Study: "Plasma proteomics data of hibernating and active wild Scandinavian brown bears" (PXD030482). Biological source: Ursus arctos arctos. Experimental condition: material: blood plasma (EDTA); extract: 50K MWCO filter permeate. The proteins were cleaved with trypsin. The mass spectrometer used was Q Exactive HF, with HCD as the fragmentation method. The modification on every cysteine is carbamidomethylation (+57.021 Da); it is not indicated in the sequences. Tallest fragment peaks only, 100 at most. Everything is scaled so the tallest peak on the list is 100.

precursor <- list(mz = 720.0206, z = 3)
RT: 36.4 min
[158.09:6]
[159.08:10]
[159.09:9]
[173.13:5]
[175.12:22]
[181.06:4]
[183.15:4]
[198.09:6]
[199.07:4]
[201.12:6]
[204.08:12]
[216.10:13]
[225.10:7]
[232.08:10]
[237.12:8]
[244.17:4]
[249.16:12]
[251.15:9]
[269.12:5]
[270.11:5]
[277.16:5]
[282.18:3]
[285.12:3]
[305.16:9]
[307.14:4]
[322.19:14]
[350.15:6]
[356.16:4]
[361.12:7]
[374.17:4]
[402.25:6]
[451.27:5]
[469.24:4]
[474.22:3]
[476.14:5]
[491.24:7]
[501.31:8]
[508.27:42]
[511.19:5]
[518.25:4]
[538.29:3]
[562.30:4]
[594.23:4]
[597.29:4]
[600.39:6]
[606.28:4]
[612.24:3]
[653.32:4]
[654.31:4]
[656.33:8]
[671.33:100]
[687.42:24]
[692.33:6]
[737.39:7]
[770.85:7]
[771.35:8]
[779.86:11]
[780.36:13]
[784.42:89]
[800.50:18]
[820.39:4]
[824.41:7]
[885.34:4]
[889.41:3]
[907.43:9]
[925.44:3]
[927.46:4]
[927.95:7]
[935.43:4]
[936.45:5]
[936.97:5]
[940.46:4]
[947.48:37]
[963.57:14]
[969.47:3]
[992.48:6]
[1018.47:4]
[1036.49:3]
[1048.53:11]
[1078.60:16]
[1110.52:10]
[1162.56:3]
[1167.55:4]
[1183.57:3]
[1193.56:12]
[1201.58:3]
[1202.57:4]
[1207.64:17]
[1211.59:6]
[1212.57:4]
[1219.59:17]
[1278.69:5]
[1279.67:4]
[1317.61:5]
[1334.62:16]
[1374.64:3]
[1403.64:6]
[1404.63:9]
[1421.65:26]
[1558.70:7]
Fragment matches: no ion series assigned
First choice: no reliable match
Neutral mass: 2157.040 Da